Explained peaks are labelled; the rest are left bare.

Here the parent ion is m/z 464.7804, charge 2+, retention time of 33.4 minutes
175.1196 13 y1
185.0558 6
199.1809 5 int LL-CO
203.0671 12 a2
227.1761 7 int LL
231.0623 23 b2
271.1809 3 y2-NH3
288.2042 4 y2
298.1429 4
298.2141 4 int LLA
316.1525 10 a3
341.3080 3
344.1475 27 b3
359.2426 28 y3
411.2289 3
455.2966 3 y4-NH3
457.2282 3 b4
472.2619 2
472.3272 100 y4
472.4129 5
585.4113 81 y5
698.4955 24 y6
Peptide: DDLLLALR
Probability: 99%
Modifications: none | Elemental formula: C41H73N11O13 | Protein: DegT/DnrJ/EryC1/StrS family aminotransferase (C3Y92_20070, A0A4P6HR03) | Position in protein: 323-330 | Residues the ladder does not order: none

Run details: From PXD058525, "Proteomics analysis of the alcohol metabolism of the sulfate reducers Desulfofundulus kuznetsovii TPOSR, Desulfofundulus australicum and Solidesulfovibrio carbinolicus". The enzyme used for digestion was trypsin. How were the spectra acquired? On Orbitrap Exploris 480, using HCD.